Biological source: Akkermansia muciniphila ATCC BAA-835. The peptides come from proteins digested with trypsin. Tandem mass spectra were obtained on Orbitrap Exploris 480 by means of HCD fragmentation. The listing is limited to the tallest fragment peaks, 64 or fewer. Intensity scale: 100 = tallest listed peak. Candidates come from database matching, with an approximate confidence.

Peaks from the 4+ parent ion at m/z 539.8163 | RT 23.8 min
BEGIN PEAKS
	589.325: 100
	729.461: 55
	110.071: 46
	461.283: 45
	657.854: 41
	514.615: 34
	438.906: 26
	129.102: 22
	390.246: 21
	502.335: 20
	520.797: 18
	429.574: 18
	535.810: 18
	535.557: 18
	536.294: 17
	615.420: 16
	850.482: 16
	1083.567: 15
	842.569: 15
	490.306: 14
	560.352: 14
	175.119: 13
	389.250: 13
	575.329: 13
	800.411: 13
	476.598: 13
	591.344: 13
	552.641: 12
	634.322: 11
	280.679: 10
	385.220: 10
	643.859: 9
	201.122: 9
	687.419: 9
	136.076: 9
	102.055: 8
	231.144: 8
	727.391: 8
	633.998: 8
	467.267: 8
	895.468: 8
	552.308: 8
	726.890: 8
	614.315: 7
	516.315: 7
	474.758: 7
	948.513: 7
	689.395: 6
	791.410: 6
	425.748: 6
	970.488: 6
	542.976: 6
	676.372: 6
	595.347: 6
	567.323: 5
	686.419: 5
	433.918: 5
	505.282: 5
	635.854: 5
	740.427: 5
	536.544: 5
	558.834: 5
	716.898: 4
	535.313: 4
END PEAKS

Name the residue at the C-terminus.
Residue: arginine (R).

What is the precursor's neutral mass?
The calculation (m/z − 1.00728) × 4 returns 2155.236 Da.

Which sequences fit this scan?
LRDVGLRTEHHLNLLTIR
Posterior probability: 0.99

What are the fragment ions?
y1 at 175.119; y3 at 389.250; y4 at 502.335; y5 at 615.420; y6 at 729.461; y8^2 at 490.306; y9^2 at 558.834; y15^3 at 591.344; b3 at 385.220; b9^2 at 520.797; b10^2 at 589.325; b11^2 at 657.854; b11^3 at 438.906; b12^3 at 476.598; b13^3 at 514.615; b14^3 at 552.308; prec-H2O^4 at 535.313; prec-NH3^4 at 535.557; immonium E at 102.055; immonium H at 110.071; prec-NH3^4+i at 535.810; b14^3+i at 552.641

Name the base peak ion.
The signal at m/z 589.325 is annotated b10^2: the first 10 residues (LRDVGLRTEH), charge 2+.